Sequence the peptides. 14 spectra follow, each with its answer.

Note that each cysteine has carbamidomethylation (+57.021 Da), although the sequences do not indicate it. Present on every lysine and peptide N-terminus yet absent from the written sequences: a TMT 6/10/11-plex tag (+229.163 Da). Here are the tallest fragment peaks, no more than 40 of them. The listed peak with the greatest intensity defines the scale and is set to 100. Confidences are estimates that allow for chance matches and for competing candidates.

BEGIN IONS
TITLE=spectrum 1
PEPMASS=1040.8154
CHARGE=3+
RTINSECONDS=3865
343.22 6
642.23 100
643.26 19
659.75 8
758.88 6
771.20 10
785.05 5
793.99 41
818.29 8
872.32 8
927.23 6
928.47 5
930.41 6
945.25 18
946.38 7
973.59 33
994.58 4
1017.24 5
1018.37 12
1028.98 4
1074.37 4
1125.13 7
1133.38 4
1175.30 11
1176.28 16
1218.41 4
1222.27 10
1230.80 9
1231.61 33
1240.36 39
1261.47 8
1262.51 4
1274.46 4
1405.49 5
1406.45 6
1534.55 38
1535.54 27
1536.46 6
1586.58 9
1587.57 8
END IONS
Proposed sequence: AASETESLDQGSEPSQVSSETEPSDPAR [very likely, 90%]
Chemical formula: C123[13C]4H203N34[15N]O56; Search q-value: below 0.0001; Source protein: E3 ubiquitin-protein ligase HECW2 (Hecw2, Q6I6G8)
Annotated peaks: y3 343.22, y6 642.23, y7 771.20, y8 872.32, y11 1175.30, y12 1274.46, y15 1586.58, y15^2 793.99, y18^2 930.41, y19^2 994.58, b6 818.29, b8 1018.37, b9 1133.38, b10 1261.47, b11^2 659.75, b12 1405.49, b13 1534.55, b17^2 973.59, b20^2 1125.13, b22^2 1240.36, b22-H2O^2 1230.80, y6 13C 643.26, b10 13C 1262.51, b12 13C 1406.45, b13 13C 1535.54, y15 13C 1587.57

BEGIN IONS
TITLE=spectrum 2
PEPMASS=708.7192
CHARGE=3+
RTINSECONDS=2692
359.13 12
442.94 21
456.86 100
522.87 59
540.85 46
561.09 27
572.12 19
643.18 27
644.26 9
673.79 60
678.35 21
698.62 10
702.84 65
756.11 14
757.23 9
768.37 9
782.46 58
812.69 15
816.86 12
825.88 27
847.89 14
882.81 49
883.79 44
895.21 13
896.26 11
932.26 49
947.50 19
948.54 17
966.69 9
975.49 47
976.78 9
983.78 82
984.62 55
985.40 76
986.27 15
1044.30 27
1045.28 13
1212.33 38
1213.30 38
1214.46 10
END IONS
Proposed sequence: EAAAALRPAPPCESLVSR [near certain, 99%]
Chemical formula: C88[13C]4H155N26[15N]O28S; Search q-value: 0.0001; Source protein: Zinc finger ZZ-type and EF-hand domain-containing protein 1 (Zzef1, Q5SSH7)
Annotated peaks: y5 561.09, y8 947.50, y9 1044.30, y9^2 522.87, y11 1212.33, y15^2 812.69, y16^2 847.89, b1 359.13, b4 572.12, b5 643.18, b6 756.11, b9^2 540.85, b13^2 782.46, b14^2 825.88, b15^2 882.81, b16^2 932.26, b17^2 975.49, b7-NH3 895.21, b14-H2O^2 816.86, b7^2 or y12^3 456.86, parent-H2O^3 702.84, b5 13C 644.26, y9 13C 1045.28

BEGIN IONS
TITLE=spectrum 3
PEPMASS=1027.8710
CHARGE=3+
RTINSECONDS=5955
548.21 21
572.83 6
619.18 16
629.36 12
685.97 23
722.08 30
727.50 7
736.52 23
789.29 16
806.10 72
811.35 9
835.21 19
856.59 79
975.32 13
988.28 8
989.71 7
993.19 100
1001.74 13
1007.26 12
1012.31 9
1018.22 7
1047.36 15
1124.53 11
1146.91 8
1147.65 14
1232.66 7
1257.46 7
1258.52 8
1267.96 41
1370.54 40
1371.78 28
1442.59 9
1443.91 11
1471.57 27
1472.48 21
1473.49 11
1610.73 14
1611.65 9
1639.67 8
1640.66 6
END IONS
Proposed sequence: SNICMPDPLLTPAPEDIQAGLAGDK [very likely, 90%]
Chemical formula: C128[13C]8H223N31[15N]2O43S2; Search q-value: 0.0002; Source protein: Processing of 1, ribonuclease P/MRP family, (S. cerevisiae) (Pop1, Q8K205)
Annotated peaks: y3 548.21, y4 619.18, y6 789.29, y8 988.28, y12 1442.59, y12^2 722.08, y14 1610.73, y14^2 806.10, y15^2 856.59, y18^2 1018.22, y20^2 1124.53, b5 835.21, b7 1047.36, b8^2 572.83, b9 1257.46, b9^2 629.36, b10 1370.54, b11 1471.57, b13 1639.67, b19^2 1146.91, b22^2 1267.96, b13-H2O^2 811.35, b22-H2O^2 1258.52, b11 13C 1472.48, y14 13C 1611.65, b13 13C 1640.66

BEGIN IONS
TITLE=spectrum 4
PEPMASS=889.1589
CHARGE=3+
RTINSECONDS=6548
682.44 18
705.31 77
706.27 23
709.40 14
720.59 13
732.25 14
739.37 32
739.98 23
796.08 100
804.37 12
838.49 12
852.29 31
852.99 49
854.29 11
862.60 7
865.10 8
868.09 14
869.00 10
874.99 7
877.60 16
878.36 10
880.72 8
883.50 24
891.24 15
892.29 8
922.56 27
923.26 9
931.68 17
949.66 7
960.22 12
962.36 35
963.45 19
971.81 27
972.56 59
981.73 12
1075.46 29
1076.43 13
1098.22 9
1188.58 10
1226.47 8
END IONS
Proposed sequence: LGNVNTLGLDHNLLASVPAGAFSR [very likely, 90%]
Chemical formula: C115[13C]4H194N33[15N]O35; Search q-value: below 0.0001; Source protein: Leucine-rich repeat and fibronectin type-III domain-containing protein 3 (Lrfn3, Q8BLY3)
Annotated peaks: y7 705.31, y8 804.37, y9 891.24, y10 962.36, y11 1075.46, y12 1188.58, y14^2 720.59, b10 1226.47, b11^2 682.44, b12^2 739.37, b13^2 796.08, b14^2 852.29, b16^2 931.68, b5-H2O 709.40, b16-H2O^2 922.56, y7 13C 706.27, y9 13C 892.29, y10 13C 963.45

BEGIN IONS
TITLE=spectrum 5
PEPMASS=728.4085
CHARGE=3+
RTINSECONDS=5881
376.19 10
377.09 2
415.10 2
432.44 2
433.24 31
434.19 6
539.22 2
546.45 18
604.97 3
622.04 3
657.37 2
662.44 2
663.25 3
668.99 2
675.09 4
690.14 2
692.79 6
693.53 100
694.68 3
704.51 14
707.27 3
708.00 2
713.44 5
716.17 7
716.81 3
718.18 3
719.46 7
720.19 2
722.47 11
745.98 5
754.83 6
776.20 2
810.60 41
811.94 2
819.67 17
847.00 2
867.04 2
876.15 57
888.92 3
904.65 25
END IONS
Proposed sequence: GQFLDFSALQATELGK [very likely, 90%]
Chemical formula: C94[13C]8H161N21[15N]2O29; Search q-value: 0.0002; Source protein: Protein PRRC2A (Prrc2a, Q7TSC1)
Annotated peaks: y1 376.19, y2 433.24, y3 546.45, b9^2 604.97, b10^2 668.99, b11^2 704.51, b13^2 819.67, b14^2 876.15, b15^2 904.65, b13-H2O^2 810.60, parent-H2O^3 722.47, y1 13C 377.09, y2 13C 434.19

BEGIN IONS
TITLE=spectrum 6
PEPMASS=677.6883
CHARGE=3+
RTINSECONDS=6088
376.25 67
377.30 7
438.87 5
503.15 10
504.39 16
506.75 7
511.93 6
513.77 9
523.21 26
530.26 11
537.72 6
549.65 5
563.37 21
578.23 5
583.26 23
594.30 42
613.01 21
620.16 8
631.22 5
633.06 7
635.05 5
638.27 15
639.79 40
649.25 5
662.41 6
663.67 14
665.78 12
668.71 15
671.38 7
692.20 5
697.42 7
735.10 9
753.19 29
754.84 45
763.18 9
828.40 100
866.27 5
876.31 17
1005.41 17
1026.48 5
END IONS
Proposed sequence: YVAEALECLDDFK [near certain, 99%]
Chemical formula: C86[13C]8H145N17[15N]2O28S; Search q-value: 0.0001; Source protein: WD and tetratricopeptide repeats protein 1 (Wdtc1, Q80ZK9)
Annotated peaks: y1 376.25, y2 523.21, y3 638.27, y4 753.19, y5 866.27, y6 1026.48, y6^2 513.77, y7^2 578.23, y8^2 635.05, b3 563.37, b4 692.20, b5 763.18, b6 876.31, b6^2 438.87, b7 1005.41, b7^2 503.15, b8^2 583.26, b9^2 639.79, b10^2 697.42, b11^2 754.84, b12^2 828.40, y3-H2O 620.16

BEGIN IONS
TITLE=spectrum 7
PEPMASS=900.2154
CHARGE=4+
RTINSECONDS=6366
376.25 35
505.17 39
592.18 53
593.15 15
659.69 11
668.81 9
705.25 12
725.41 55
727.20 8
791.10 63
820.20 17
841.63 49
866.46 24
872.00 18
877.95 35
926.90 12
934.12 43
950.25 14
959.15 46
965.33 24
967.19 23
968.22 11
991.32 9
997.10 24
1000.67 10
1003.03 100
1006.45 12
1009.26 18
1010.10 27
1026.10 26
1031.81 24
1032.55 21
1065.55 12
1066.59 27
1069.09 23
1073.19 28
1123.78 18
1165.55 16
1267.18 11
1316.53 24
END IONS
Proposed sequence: YWVNTLSSSSLLTNADYTTGQVFDLSEK [near certain, 99%]
Chemical formula: C156[13C]8H251N35[15N]2O53; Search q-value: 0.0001; Source protein: COP9 signalosome complex subunit 5 (Cops5, O35864)
Annotated peaks: y1 376.25, y2 505.17, y3 592.18, y4 705.25, y5 820.20, y6 967.19, y7 1066.59, y11^2 727.20, y13^2 866.46, y15^2 959.15, y16^2 1009.26, b6 1006.45, b12^2 791.10, b13^2 841.63, b15^2 934.12, b16^2 991.32, b17^2 1073.19, b18^2 1123.78, b22^2 1316.53, y3 13C 593.15, y6 13C 968.22

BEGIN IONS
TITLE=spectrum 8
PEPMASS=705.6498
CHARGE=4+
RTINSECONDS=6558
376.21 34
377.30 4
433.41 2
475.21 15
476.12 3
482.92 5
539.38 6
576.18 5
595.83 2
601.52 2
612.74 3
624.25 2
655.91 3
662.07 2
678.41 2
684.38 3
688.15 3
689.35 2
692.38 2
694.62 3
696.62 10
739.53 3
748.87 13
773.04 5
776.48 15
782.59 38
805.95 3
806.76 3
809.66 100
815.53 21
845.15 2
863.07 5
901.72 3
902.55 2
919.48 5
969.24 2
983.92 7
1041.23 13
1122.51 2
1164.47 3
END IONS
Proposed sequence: LAPLIQVILDCSHLYDYTVK [near certain, 99%]
Chemical formula: C125[13C]8H213N27[15N]2O35S; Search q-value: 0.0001; Source protein: Huntingtin-interacting protein 1 (Hip1, Q8VD75)
Annotated peaks: y1 376.21, y2 475.21, y3 576.18, y4 739.53, y11^2 815.53, b4 624.25, b16^2 1041.23, b17^2 1122.51, y10-H2O^2 748.87, y1 13C 377.30, y2 13C 476.12

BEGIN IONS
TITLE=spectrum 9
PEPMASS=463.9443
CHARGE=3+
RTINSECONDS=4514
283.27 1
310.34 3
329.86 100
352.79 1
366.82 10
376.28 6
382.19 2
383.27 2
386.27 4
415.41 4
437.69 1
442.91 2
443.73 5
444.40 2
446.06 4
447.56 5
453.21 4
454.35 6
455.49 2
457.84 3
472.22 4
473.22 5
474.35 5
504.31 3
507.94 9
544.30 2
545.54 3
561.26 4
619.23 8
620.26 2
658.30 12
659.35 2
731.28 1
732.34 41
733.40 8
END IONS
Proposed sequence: ELM[Oxidation]IPGGAK [near certain, 99%]
Chemical formula: C56[13C]8H110N12[15N]2O17S; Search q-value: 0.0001; Source protein: Dihydropyrimidinase-related protein 5 (Dpysl5, Q9EQF6)
Annotated peaks: y1 376.28, y3 504.31, y4 561.26, y5 658.30, y5^2 329.86, y6^2 386.27, b3 619.23, b4 732.34, b4^2 366.82, b6^2 443.73, b8^2 507.94, y4-NH3 544.30, b3 13C 620.26, y5 13C 659.35, b4 13C 733.40

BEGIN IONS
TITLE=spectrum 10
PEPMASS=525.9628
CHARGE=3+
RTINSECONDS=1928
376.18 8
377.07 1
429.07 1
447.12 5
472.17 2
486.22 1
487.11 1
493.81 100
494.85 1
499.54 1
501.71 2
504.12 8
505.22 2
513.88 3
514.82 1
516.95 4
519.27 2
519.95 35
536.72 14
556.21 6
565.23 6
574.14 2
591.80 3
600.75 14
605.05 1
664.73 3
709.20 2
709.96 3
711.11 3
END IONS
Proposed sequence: SGLSPANDTGAK [near certain, 99%]
Chemical formula: C61[13C]8H116N16[15N]2O23; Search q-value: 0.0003; Source protein: Glycylpeptide N-tetradecanoyltransferase 1 (Nmt1, O70310)
Annotated peaks: y1 376.18, y2 447.12, y3 504.12, b9^2 536.72, b10^2 565.23, b11^2 600.75, b11-H2O^2 591.80, parent-H2O^3 519.95, y1 13C 377.07, y3 13C 505.22

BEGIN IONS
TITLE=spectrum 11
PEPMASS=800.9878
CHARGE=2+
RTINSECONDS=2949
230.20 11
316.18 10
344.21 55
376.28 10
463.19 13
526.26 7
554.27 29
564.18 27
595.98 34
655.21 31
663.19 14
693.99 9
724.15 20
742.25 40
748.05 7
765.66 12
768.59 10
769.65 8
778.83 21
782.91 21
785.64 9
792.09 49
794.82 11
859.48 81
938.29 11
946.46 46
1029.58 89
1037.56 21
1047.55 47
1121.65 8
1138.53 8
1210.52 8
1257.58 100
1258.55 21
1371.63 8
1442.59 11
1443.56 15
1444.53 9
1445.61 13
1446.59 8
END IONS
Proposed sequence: NPITSPVVTSK [near certain, 99%]
Chemical formula: C66[13C]8H127N15[15N]2O21; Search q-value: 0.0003; Source protein: 3-hydroxy-3-methylglutaryl-coenzyme A reductase (Hmgcr, Q01237)
Annotated peaks: y1 376.28, y2 463.19, y3 564.18, y4 663.19, y6 859.48, y7 946.46, y8 1047.55, y10 1257.58, b1 344.21, b3 554.27, b4 655.21, b5 742.25, b7 938.29, b8 1037.56, b9 1138.53, b5-H2O 724.15, b9-NH3 1121.65, a1 316.18, a3 526.26, parent-H2O^2 792.09, y10 13C 1258.55

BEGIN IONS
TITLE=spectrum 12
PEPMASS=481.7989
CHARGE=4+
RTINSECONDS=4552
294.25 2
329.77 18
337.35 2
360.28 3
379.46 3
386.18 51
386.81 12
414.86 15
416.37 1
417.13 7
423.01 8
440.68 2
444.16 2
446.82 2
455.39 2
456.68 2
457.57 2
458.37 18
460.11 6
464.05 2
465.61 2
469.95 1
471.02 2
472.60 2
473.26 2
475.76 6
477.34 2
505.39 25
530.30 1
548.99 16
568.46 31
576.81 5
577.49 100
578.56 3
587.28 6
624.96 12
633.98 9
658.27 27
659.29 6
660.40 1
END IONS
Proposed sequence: SAAAGALGSPGLPLRK [very likely, 90%]
Chemical formula: C80[13C]8H152N22[15N]2O23; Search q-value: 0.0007; Source protein: Liprin-alpha-3 (Ppfia3, P60469)
Annotated peaks: y7^2 505.39, y8^2 548.99, y9^2 577.49, y10^2 633.98, b5 587.28, b6 658.27, b6^2 329.77, b7^2 386.18, b8^2 414.86, b9^2 458.37, y9-H2O^2 568.46, y10-H2O^2 624.96, a2 360.28, b6 13C 659.29

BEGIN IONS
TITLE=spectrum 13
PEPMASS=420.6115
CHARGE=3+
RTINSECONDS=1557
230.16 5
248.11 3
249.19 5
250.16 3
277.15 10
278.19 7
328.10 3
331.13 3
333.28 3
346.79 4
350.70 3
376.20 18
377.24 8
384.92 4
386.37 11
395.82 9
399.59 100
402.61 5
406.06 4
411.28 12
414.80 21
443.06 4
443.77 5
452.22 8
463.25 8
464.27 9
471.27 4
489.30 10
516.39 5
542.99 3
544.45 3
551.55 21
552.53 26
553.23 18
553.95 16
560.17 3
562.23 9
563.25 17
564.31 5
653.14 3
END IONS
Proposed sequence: RLNSALK [very likely, 95%]
Chemical formula: C50[13C]8H104N14[15N]2O14; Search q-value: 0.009; Source protein: Large ribosomal subunit protein mL62 (Mrpl58, Q8R035)
Annotated peaks: y1 376.20, y2 489.30, b4^2 350.70, b5^2 or b1 386.37, parent-H2O^3 414.80

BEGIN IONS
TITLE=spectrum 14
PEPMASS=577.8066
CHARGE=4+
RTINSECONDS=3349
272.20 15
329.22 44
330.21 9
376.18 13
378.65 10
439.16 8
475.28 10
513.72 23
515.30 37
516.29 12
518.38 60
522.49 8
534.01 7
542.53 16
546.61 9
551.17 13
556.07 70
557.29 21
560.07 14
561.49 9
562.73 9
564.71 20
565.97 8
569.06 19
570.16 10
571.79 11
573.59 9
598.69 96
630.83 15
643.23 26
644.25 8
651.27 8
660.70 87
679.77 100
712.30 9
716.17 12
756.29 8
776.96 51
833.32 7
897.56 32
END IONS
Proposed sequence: RIPHTDPVDYELQWGPR [near certain, 99%]
Chemical formula: C102[13C]4H159N28[15N]O29; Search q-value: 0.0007; Source protein: Non-structural maintenance of chromosomes element 3 homolog (Nsmce3, Q9CPR8)
Annotated peaks: y2 272.20, y3 329.22, y4 515.30, y5 643.23, y6 756.29, y14^3 571.79, b9^2 630.83, b11^2 776.96, b11^3 518.38, b12^2 833.32, b12^3 556.07, b13^2 897.56, b13^3 598.69, b14^3 660.70, b6^2 or b10^3 475.28, b10^2 or b16^3 712.30, y4 13C 516.29, y5 13C 644.25

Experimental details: Organism: Mus musculus. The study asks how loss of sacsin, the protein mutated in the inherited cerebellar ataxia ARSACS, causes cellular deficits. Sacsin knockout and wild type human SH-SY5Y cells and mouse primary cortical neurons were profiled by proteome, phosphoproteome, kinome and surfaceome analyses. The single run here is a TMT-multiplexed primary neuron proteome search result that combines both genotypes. Proteins were proteolysed with trypsin. Fragmented by CID. The fragment scans are low resolution (about ±0.5 m/z).